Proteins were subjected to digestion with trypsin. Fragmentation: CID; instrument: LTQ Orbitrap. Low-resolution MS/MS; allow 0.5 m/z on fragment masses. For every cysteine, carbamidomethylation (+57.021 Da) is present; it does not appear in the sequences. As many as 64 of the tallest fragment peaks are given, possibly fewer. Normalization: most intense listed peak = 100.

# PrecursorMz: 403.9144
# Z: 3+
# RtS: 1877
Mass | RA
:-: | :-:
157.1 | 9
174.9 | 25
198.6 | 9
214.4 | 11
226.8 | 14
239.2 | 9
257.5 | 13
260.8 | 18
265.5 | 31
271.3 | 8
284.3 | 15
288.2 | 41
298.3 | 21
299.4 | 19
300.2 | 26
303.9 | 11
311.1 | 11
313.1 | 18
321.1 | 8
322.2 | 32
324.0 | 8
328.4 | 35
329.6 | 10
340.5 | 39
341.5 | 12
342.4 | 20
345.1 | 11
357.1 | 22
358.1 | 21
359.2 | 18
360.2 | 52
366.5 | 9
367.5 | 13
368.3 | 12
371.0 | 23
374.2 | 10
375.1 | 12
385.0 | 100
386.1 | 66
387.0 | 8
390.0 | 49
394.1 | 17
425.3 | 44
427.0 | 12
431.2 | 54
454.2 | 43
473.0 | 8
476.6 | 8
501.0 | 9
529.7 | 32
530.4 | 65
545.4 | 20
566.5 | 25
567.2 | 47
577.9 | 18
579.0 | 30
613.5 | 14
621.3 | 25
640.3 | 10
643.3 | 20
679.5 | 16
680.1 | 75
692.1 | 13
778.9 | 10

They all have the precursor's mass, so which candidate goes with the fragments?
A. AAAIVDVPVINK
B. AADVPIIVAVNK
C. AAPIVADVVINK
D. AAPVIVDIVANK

(B)
Tally of matched b and y ions: 5 for A, 13 for B, 3 for C and 2 for D.

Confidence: 0.99
Fragment ions:
- 284.3: b6^2
- 322.2: y6^2
- 340.5: b7^2
- 357.1: b4
- 360.2: y3
- 390.0: b8^2
- 431.2: y4
- 454.2: b5
- 530.4: y5
- 567.2: b6
- 643.3: y6